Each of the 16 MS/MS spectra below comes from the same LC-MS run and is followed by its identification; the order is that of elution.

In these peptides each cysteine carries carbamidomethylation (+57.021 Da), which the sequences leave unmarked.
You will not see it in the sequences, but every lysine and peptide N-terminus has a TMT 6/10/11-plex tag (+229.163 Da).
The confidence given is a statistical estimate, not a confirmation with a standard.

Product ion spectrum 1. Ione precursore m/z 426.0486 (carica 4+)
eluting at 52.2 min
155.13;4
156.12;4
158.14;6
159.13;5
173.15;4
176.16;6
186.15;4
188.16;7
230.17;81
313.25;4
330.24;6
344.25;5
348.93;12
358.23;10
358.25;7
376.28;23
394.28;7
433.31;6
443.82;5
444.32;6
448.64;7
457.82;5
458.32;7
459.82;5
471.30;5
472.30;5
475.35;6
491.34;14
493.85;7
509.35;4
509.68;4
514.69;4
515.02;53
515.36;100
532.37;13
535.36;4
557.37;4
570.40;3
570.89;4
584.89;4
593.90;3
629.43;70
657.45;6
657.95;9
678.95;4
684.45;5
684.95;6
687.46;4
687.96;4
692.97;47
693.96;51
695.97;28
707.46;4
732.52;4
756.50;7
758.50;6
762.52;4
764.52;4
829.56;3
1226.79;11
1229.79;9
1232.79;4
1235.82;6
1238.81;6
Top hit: QKKPGVK [99%]
Residues whose order the peaks leave open: none
Fragment annotation: y1 (376.28) | y2 (475.35) | y3 (532.37) | y4 (629.43) | y5++ (493.85) | b1 (358.23) | b3+++ (358.25) | y2-NH3 (458.32) | a1 (330.24) | cleaved tag (230.17)

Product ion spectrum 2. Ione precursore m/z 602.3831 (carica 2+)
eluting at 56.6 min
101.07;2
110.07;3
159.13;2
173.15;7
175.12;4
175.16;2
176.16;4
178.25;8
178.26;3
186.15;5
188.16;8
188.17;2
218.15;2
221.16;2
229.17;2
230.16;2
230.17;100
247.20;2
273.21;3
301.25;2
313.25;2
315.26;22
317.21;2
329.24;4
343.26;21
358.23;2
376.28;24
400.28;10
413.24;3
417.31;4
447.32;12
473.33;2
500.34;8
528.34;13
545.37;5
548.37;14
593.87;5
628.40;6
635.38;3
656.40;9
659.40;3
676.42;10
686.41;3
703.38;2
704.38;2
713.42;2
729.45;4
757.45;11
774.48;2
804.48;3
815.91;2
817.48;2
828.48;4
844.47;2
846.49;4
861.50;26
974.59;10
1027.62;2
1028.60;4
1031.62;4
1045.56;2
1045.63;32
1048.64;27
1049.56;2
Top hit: IGQQTAK [99%]
Residues whose order the peaks leave open: none
Fragment annotation: y1 (376.28) | y2 (447.32) | y3 (548.37) | y4 (676.42) | y5 (804.48) | y6 (861.50) | b1 (343.26) | b2 (400.28) | b3 (528.34) | b4 (656.40) | b5 (757.45) | b6 (828.48) | y4-NH3 (659.40) | y6-NH3 (844.47) | a1 (315.26) | a3 (500.34) | a4 (628.40) | a5 (729.45) | p-NH3++ (593.87) | immonium Q (101.07) | cleaved tag (230.17)

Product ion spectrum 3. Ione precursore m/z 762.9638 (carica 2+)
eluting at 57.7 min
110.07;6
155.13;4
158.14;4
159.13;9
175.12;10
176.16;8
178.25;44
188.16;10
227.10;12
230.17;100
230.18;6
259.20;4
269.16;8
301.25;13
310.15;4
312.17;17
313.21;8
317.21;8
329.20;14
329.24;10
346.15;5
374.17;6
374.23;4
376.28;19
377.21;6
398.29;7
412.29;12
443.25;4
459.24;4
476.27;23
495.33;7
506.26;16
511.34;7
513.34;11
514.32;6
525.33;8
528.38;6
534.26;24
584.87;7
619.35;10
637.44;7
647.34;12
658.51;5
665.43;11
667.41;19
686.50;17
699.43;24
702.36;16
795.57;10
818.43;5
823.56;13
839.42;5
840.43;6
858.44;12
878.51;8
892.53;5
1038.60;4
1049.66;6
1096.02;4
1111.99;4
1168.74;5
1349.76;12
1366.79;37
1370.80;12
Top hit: VKHPEFPGR [99%]
Residues whose order the peaks leave open: P4-E5, P7-G8
Fragment annotation: y1 (175.12) | y3 (329.20) | y4 (476.27) | y6 (702.36) | y7 (839.42) | b1 (329.24) | b2 (686.50) | b3 (823.56) | b5 (1049.66) | b5++ (525.33) | y3-NH3 (312.17) | y4-NH3 (459.24) | a1 (301.25) | a2 (658.51) | a3 (795.57) | internal PEF (374.17) | immonium H (110.07) | cleaved tag (230.17)

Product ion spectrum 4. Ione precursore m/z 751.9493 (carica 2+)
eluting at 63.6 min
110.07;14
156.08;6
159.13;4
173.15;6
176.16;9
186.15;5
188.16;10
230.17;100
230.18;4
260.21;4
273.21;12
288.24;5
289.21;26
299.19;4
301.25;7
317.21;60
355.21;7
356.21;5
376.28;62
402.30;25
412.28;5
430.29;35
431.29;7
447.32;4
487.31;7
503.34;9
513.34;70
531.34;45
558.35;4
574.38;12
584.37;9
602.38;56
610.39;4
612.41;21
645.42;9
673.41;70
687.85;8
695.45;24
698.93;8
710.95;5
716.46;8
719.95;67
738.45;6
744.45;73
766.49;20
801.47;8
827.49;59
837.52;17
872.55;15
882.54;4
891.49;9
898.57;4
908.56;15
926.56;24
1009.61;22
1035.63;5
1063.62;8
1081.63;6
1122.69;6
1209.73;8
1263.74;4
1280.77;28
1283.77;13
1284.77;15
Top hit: SITAAAM(ox)VHK [99%]
Residues whose order the peaks leave open: none
Fragment annotation: y1 (376.28) | y2 (513.34) | y3 (612.41) | b1 (317.21) | b2 (430.29) | b3 (531.34) | b4 (602.38) | b5 (673.41) | b6 (744.45) | b7 (891.49) | y4-CH4SO (695.45) | y5-CH4SO (766.49) | y6-CH4SO (837.52) | y7-CH4SO (908.56) | y8-CH4SO (1009.61) | y9-CH4SO (1122.69) | b2-H2O (412.28) | b4-H2O (584.37) | b7-CH4SO (827.49) | b8-CH4SO (926.56) | b9-CH4SO (1063.62) | a1 (289.21) | a2 (402.30) | a3 (503.34) | a4 (574.38) | a5 (645.42) | a6 (716.46) | p-CH4SO++ (719.95) | immonium H (110.07) | cleaved tag (230.17)

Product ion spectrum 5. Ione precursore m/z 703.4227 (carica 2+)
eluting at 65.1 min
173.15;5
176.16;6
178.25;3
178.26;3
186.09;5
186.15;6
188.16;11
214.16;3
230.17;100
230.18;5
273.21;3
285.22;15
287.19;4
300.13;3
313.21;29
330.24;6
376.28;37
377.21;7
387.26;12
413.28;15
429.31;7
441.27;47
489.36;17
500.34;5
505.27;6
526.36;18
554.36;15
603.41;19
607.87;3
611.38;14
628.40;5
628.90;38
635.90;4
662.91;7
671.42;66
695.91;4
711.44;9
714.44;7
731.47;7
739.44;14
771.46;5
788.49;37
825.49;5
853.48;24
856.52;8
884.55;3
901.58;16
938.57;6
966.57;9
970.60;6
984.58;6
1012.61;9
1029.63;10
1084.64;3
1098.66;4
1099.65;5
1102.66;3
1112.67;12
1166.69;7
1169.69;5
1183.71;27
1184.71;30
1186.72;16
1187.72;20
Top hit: M(ox)QIGQNLK [99%]
Residues whose order the peaks leave open: none
Fragment annotation: y1 (376.28) | y2 (489.36) | y3 (603.41) | y4 (731.47) | y5 (788.49) | y6 (901.58) | y7 (1029.63) | b1 (377.21) | b2 (505.27) | y4-NH3 (714.44) | y5-NH3 (771.46) | y6-NH3 (884.55) | y7-NH3 (1012.61) | b2-CH4SO (441.27) | b3-CH4SO (554.36) | b4-CH4SO (611.38) | b5-CH4SO (739.44) | b6-CH4SO (853.48) | b7-CH4SO (966.57) | p-CH4SO++ (671.42) | internal GQN (300.13) | cleaved tag (230.17)

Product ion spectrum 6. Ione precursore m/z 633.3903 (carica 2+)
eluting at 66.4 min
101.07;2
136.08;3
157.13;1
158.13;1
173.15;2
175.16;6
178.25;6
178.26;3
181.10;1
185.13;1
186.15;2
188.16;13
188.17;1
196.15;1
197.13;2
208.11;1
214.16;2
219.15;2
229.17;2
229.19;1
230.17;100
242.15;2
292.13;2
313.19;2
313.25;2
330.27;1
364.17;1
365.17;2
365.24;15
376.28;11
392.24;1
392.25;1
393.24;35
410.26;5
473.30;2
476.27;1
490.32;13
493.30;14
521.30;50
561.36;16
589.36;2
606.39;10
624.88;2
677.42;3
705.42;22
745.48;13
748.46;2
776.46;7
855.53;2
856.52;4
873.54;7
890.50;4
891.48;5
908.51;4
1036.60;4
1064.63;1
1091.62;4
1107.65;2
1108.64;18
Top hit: YQIAANK [98%]
Residues whose order the peaks leave open: I3-A4
Fragment annotation: y1 (376.28) | y2 (490.32) | y3 (561.36) | y5 (745.48) | y6 (873.54) | b1 (393.24) | b2 (521.30) | b4 (705.42) | b5 (776.46) | b6 (890.50) | y2-NH3 (473.30) | y6-NH3 (856.52) | a1 (365.24) | a2 (493.30) | a3 (606.39) | a4 (677.42) | a5 (748.46) | p-NH3++ (624.88) | internal IA-CO (157.13) | internal IA (185.13) | internal QI-CO (214.16) | internal QI (242.15) | internal QIA (313.19) | immonium Q (101.07) | immonium Y (136.08) | cleaved tag (230.17)

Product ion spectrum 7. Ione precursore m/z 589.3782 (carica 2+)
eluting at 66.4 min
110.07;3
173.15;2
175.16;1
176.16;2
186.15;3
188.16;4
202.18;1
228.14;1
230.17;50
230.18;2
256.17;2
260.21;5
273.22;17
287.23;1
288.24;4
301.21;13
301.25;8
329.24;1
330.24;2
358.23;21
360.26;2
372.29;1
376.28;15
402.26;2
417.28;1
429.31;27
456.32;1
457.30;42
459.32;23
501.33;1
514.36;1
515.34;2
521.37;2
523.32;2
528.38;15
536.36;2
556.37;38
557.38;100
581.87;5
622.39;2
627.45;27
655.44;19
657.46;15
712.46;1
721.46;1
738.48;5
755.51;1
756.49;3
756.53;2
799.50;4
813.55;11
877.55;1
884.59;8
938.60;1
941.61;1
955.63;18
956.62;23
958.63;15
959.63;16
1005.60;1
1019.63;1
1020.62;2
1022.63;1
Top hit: AGVVVM(ox)K [99%]
Residues whose order the peaks leave open: none
Fragment annotation: y1 (376.28) | y2 (523.32) | y3 (622.39) | y4 (721.46) | y6 (877.55) | b1 (301.21) | b2 (358.23) | b3 (457.30) | b4 (556.37) | b5 (655.44) | y2-CH4SO (459.32) | y4-CH4SO (657.46) | y5-CH4SO (756.53) | y6-CH4SO (813.55) | b6-CH4SO (738.48) | a1 (273.22) | a2 (330.24) | a3 (429.31) | a4 (528.38) | a5 (627.45) | p-CH4SO++ (557.38) | internal GVV (256.17) | cleaved tag (230.17)

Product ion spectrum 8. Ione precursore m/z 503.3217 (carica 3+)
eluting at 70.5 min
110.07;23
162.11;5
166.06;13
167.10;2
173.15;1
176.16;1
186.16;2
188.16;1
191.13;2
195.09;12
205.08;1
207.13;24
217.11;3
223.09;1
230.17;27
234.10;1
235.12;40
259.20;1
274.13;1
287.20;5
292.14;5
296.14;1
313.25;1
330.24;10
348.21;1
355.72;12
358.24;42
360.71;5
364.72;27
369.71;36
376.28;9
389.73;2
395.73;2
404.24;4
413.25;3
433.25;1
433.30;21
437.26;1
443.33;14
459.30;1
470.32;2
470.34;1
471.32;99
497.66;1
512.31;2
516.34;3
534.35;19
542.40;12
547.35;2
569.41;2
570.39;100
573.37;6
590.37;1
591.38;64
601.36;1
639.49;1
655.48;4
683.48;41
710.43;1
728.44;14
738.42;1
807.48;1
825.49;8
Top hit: GALVLPHGTGK [99%]
Residues whose order the peaks leave open: none
Fragment annotation: y1 (376.28) | y2 (433.30) | y3 (534.35) | y4 (591.38) | y5 (728.44) | y5++ (364.72) | y6 (825.49) | y6++ (413.25) | b1 (287.20) | b2 (358.24) | b3 (471.32) | b4 (570.39) | b5 (683.48) | b7++ (459.30) | y3-H2O (516.34) | y4-H2O (573.37) | y5-H2O (710.43) | y5-H2O++ (355.72) | y6-H2O (807.48) | y6-H2O++ (404.24) | a1 (259.20) | a2 (330.24) | a3 (443.33) | a4 (542.40) | a5 (655.48) | internal HG-CO (167.10) | internal HG (195.09) | internal PH-CO (207.13) | internal PH (235.12) | internal PHG (292.14) | internal HGT (296.14) | internal LPH (348.21) | immonium H (110.07) | cleaved tag (230.17)

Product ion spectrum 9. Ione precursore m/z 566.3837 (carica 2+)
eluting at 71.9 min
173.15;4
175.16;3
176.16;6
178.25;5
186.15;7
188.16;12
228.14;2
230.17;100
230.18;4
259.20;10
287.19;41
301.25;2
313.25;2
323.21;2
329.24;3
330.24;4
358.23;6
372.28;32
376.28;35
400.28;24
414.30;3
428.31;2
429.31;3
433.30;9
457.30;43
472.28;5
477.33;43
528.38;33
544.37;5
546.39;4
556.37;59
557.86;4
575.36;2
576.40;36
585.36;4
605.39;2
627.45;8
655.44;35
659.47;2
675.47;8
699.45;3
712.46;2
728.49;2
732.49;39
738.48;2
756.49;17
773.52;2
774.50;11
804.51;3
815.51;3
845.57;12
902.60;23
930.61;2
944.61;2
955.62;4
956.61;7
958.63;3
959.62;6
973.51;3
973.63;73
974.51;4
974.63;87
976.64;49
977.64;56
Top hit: GIGVVTK [99%]
Residues whose order the peaks leave open: none
Fragment annotation: y1 (376.28) | y2 (477.33) | y3 (576.40) | y4 (675.47) | y5 (732.49) | y6 (845.57) | b1 (287.19) | b2 (400.28) | b3 (457.30) | b4 (556.37) | b5 (655.44) | b6 (756.49) | y5-NH3++ (358.23) | b6-H2O (738.48) | a1 (259.20) | a2 (372.28) | a3 (429.31) | a4 (528.38) | a5 (627.45) | a6 (728.49) | cleaved tag (230.17)

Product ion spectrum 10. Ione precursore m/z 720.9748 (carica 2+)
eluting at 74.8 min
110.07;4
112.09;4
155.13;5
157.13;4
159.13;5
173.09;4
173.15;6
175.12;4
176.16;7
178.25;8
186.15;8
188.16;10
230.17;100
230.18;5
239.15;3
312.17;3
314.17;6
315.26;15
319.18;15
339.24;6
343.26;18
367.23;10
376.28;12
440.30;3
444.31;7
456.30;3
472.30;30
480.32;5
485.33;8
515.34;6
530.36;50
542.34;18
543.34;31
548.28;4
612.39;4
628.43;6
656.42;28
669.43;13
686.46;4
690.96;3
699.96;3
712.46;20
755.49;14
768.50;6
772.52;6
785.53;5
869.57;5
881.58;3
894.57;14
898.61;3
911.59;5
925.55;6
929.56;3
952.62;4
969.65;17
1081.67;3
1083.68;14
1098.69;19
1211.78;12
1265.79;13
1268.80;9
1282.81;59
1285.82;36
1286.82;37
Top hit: IEAIVRPGK [99%]
Residues whose order the peaks leave open: P7-G8
Fragment annotation: y1 (376.28) | y3 (530.36) | y4 (686.46) | y5 (785.53) | y6 (898.61) | y7 (969.65) | y7++ (485.33) | y8 (1098.69) | b1 (343.26) | b2 (472.30) | b3 (543.34) | b4 (656.42) | b5 (755.49) | b6 (911.59) | b6++ (456.30) | y4-NH3 (669.43) | y5-NH3 (768.50) | y6-NH3 (881.58) | y7-NH3 (952.62) | y8-NH3 (1081.67) | b6-NH3 (894.57) | a1 (315.26) | a2 (444.31) | a3 (515.34) | a4 (628.43) | p-NH3++ (712.46) | internal EAI (314.17) | internal AIVR (440.30) | immonium R-NH3 (112.09) | cleaved tag (230.17)

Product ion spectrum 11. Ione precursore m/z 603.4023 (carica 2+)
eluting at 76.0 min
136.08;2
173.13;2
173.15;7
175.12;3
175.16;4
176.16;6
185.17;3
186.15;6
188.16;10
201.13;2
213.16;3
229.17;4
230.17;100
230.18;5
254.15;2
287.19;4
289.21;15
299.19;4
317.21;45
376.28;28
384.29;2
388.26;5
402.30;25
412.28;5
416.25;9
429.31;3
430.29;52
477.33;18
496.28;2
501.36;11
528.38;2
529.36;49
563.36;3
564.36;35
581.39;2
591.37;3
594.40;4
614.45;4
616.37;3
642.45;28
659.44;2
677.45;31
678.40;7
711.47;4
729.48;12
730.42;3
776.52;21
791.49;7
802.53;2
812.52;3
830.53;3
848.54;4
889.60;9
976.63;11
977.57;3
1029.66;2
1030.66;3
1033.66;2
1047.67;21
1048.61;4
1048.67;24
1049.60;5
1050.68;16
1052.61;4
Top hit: SIVLSTK [99%]
Residues whose order the peaks leave open: none
Fragment annotation: y1 (376.28) | y2 (477.33) | y3 (564.36) | y4 (677.45) | y5 (776.52) | y6 (889.60) | b1 (317.21) | b2 (430.29) | b3 (529.36) | b4 (642.45) | b5 (729.48) | b6 (830.53) | y4-H2O (659.44) | b2-H2O (412.28) | b5-H2O (711.47) | b6-H2O (812.52) | a1 (289.21) | a2 (402.30) | a3 (501.36) | a4 (614.45) | a6 (802.53) | p-H2O++ (594.40) | internal LS-CO (173.13) | internal IV-CO (185.17) | internal LS (201.13) | internal IV (213.16) | cleaved tag (230.17)

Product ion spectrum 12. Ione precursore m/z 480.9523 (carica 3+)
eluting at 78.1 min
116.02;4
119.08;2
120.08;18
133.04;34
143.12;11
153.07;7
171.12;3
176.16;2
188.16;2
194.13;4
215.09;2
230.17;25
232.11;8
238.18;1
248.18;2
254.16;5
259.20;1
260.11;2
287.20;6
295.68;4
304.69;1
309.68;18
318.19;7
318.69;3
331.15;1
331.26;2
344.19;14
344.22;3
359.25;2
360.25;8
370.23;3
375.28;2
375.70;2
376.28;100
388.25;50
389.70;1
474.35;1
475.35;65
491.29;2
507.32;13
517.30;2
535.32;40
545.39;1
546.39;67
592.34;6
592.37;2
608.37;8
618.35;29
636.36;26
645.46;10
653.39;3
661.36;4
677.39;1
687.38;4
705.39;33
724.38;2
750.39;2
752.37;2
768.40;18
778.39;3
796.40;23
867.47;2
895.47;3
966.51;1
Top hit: GTFTCVAVK [99%]
Residues whose order the peaks leave open: none
Fragment annotation: y1 (376.28) | y2 (475.35) | y2++ (238.18) | y3 (546.39) | y4 (645.46) | b1 (287.20) | b2 (388.25) | b3 (535.32) | b4 (636.36) | b5 (796.40) | b6 (895.47) | b7 (966.51) | y1-NH3 (359.25) | b2-H2O (370.23) | b3-H2O (517.30) | b4-H2O (618.35) | b5-H2O (778.39) | a1 (259.20) | a2 (360.25) | a3 (507.32) | a4 (608.37) | a5 (768.40) | a6 (867.47) | internal VA-CO (143.12) | internal VA (171.12) | internal CV-CO (232.11) | internal CV (260.11) | internal CVA (331.15) | immonium F (120.08) | immonium C(cam) (133.04) | cleaved tag (230.17)

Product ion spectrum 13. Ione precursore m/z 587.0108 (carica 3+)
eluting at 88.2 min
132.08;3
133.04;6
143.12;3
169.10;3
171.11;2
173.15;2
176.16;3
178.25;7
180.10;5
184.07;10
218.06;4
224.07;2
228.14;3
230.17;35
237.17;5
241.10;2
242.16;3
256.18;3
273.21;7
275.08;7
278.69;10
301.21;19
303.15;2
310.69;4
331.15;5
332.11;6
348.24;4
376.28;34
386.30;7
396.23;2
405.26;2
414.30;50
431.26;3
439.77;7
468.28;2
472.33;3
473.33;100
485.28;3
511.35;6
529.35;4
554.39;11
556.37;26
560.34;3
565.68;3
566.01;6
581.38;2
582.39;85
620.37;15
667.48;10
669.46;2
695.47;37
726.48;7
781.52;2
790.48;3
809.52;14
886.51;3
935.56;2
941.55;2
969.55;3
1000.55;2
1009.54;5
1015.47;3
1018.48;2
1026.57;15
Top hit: ALPAINCGIM(ox)PK [99%]
Residues whose order the peaks leave open: none
Fragment annotation: y1 (376.28) | y2 (473.33) | y2++ (237.17) | y3 (620.37) | y3++ (310.69) | y5 (790.48) | b1 (301.21) | b2 (414.30) | b3 (511.35) | b4 (582.39) | b5 (695.47) | b6 (809.52) | b7 (969.55) | b8 (1026.57) | y3-CH4SO (556.37) | y3-CH4SO++ (278.69) | y4-CH4SO (669.46) | y5-CH4SO (726.48) | y6-CH4SO (886.51) | y7-CH4SO (1000.55) | b8-NH3 (1009.54) | a1 (273.21) | a2 (386.30) | a4 (554.39) | a5 (667.48) | a6 (781.52) | a7 (941.55) | p-CH4SO+++ (565.68) | internal GI-CO (143.12) | internal PA (169.10) | internal GI (171.11) | internal CG (218.06) | internal IN (228.14) | internal NC (275.08) | internal CGI (331.15) | internal NCG (332.11) | internal PAIN (396.23) | immonium C(cam) (133.04) | cleaved tag (230.17)

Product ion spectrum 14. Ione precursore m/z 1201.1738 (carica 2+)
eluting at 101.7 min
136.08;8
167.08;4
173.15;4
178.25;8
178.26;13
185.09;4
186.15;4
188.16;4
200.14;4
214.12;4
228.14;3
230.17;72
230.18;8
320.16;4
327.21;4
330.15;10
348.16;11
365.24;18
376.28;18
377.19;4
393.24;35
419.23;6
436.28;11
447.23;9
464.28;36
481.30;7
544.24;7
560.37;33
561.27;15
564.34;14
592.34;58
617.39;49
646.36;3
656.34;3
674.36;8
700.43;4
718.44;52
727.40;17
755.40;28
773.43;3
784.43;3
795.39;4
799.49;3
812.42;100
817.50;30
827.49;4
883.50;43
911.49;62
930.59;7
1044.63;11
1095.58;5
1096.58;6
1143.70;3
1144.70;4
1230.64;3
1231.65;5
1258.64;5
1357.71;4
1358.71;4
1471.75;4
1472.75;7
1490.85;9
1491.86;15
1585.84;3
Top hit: YAQYGVPSYVNIVTGPSK [99%]
Residues whose order the peaks leave open: P7-S8, P16-S17
Fragment annotation: y1 (376.28) | y3 (560.37) | y4 (617.39) | y5 (718.44) | y6 (817.50) | y7 (930.59) | y8 (1044.63) | y9 (1143.70) | y12 (1490.85) | b1 (393.24) | b2 (464.28) | b3 (592.34) | b4 (755.40) | b5 (812.42) | b6 (911.49) | b8 (1095.58) | b9 (1258.64) | b10 (1357.71) | b11 (1471.75) | y5-H2O (700.43) | y6-H2O (799.49) | b5-NH3 (795.39) | a1 (365.24) | a2 (436.28) | a3 (564.34) | a4 (727.40) | a5 (784.43) | a6 (883.50) | a9 (1230.64) | internal PS-H2O (167.08) | internal PS (185.09) | internal NI-CO (200.14) | internal VN (214.12) | internal NI (228.14) | internal YGV (320.16) | internal VNI (327.21) | internal PSY-H2O (330.15) | internal PSY (348.16) | internal YVN (377.19) | internal VPSY (447.23) | internal PSYVN (561.27) | internal PSYVNI (674.36) | immonium Y (136.08) | cleaved tag (230.17) | b8 M+1 (1096.58) | y9 M+1 (1144.70) | b10 M+1 (1358.71) | y12 M+1 (1491.86)

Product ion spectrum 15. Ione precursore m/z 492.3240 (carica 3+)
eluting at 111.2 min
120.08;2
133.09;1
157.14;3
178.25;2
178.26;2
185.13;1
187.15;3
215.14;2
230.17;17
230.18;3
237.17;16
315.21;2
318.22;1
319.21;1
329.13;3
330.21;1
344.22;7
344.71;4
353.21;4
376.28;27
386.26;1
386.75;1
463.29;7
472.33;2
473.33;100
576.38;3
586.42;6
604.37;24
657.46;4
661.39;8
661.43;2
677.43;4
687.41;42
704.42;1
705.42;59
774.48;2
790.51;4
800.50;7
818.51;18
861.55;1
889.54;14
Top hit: NFLTIALPK [99%]
Residues whose order the peaks leave open: F2-L3
Fragment annotation: y1 (376.28) | y2 (473.33) | y2++ (237.17) | y3 (586.42) | y4 (657.46) | b1 (344.22) | b3 (604.37) | b4 (705.42) | b5 (818.51) | b6 (889.54) | b4-H2O (687.41) | b5-H2O (800.50) | a2 (463.29) | a3 (576.38) | a4 (677.43) | a5 (790.51) | a6 (861.55) | internal IA-CO (157.14) | internal IA (185.13) | internal LT-CO (187.15) | internal LT (215.14) | immonium F (120.08) | cleaved tag (230.17)

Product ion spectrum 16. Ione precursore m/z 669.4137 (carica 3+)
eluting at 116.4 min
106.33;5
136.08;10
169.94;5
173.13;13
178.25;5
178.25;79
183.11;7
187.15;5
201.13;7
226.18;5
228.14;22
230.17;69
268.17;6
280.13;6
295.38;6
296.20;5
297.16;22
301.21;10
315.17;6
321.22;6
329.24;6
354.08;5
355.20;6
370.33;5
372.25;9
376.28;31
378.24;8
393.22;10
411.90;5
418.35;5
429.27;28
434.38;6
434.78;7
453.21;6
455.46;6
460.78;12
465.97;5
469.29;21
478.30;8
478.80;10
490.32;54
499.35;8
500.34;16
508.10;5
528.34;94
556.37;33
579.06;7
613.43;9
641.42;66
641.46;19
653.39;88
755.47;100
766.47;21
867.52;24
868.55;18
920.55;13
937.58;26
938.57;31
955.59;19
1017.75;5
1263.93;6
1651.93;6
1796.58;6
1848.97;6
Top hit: AAGVLNISLATLYNK [99%]
Residues whose order the peaks leave open: L9-A10
Fragment annotation: y1 (376.28) | y2 (490.32) | y3 (653.39) | y4 (766.47) | y5 (867.52) | b1 (301.21) | b2 (372.25) | b3 (429.27) | b4 (528.34) | b5 (641.42) | b6 (755.47) | b7 (868.55) | b8 (955.59) | y6-H2O (920.55) | y6-H2O++ (460.78) | b8-H2O (937.58) | a4 (500.34) | a5 (613.43) | internal IS-CO (173.13) | internal IS-H2O (183.11) | internal IS (201.13) | internal LN (228.14) | internal NIS-H2O (297.16) | internal NIS (315.17) | immonium Y (136.08) | cleaved tag (230.17)

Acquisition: The material is from Desulfitobacterium hafniense DCB-2. Experimental condition: strain: DCB-2; material: cells; extract: OFF-Gel peptide fraction; fraction: 12. Peptides were generated by digestion with trypsin. The instrument was Orbitrap Fusion Lumos, and the fragmentation method was HCD.